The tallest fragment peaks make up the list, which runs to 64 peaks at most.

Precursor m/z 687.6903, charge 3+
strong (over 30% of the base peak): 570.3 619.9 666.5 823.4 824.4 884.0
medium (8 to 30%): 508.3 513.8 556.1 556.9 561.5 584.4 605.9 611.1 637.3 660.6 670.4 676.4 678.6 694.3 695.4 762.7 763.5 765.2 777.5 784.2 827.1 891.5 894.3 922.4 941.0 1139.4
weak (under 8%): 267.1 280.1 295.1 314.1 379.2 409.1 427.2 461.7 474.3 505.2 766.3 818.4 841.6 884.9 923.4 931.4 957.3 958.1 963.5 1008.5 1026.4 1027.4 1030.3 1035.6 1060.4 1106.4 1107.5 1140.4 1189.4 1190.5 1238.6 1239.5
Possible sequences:
  M(ox)FNQDIEK(+4)LVEGEEVVR(+6) - 99%
PTMs: oxidation on M1, a SILAC label on K8 and a heavy SILAC label on R17 | Formula: C82[13C]6H139[2H]4N23O31S | Intensity explained: 65% | Bonds covered: 13 of 16 | Protein: Interferon-induced GTP-binding protein Mx2 (MX2, P20592) | Residues: 428-444 | Precursor neutral mass: 2060.049 Da
Assigned peaks: {"y7": 823.4, "b9^2": 570.3, "y15^2": 884.0, "b10^2": 619.9, "y7 isotope": 824.4, "y6": 694.3, "y8": 922.4, "b8^2": 513.8, "y14^2": 827.1, "y4": 508.3, "b15^2": 891.5, "b7": 894.3, "b13^2": 777.5, "y5": 637.3, "b9-18^2": 561.5, "b6": 765.2, "y6 isotope": 695.4, "y10^2": 584.4, "b9": 1139.4, "b16^2": 941.0, "y8 isotope": 923.4, "b8": 1026.4, "y3": 379.2, "y2": 280.1, "b10": 1238.6, "y8^2": 461.7, "b9 isotope": 1140.4, "b6 isotope": 766.3, "a2": 267.1, "b2": 295.1, "y9": 1035.6, "b8 isotope": 1027.4, "b3": 409.1, "b10 isotope": 1239.5, "b8-18": 1008.5}

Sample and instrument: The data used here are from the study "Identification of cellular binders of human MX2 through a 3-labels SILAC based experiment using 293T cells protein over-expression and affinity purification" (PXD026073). Organism(s): Homo sapiens. Sample details: strain: 293T; material: cell lysate; extract: streptavidin affinity purification. Enzyme: trypsin. Analysis was carried out on LTQ Orbitrap Velos. Fragment tolerance: 0.5 m/z.